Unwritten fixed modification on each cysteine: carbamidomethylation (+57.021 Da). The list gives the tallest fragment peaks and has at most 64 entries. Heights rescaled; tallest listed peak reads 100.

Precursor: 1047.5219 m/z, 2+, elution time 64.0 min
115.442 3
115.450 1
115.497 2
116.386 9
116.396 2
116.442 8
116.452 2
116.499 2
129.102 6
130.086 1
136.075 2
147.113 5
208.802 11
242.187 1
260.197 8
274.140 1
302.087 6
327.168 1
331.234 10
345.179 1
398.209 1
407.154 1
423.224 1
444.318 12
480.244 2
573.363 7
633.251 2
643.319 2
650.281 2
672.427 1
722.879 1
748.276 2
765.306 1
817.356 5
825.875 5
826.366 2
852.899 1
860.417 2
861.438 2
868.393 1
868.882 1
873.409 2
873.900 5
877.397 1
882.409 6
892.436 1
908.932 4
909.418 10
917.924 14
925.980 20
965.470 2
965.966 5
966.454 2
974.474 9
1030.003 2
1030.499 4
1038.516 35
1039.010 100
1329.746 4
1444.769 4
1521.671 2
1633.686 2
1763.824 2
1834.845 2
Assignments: 147.113 -> y1, 260.197 -> y2, 331.234 -> y3, 444.318 -> y4, 573.363 -> y5, 672.427 -> y6, 1329.746 -> y12, 1444.769 -> y13, 722.879 -> y13^2+, 925.980 -> y16^2+, 407.154 -> b3, 650.281 -> b5, 765.306 -> b6, 1521.671 -> b13, 825.875 -> b14^2+, 1763.824 -> b15, 882.409 -> b15^2+, 1834.845 -> b16, 917.924 -> b16^2+, 974.474 -> b17^2+, 129.102 -> y1-18, 130.086 -> y1-17, 242.187 -> y2-18, 633.251 -> b5-17, 748.276 -> b6-17, 1633.686 -> b14-17, 817.356 -> b14-17^2+, 873.409 -> b15-18^2+, 873.900 -> b15-17^2+, 908.932 -> b16-18^2+, 909.418 -> b16-17^2+, 965.470 -> b17-18^2+, 965.966 -> b17-17^2+, 1038.516 -> precursor-18^2+, 1039.010 -> precursor-17^2+, 136.075 -> Y immonium
Assignment: QDYKDDATREEAVELALK
Chance of being right: 0.99
Lower-ranked matches: nothing close
Modifications: none
Elemental formula: C89H144N24O34
Theoretical neutral mass: 2093.0277 Da
Precursor error: +0.7 ppm
Share of listed intensity explained: 79%
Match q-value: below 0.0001
Protein: Proteasome subunit alpha type-4-A (PAC1, O81148)
Location: 177-194
Neutral mass: 2093.029 Da

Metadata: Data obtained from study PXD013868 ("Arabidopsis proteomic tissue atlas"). Sample organism: Arabidopsis thaliana. Sample details: strain: Columbia-0; genotype: wild type. Enzyme used for proteolysis: trypsin. MS instrument: Q Exactive HF | fragmentation: HCD.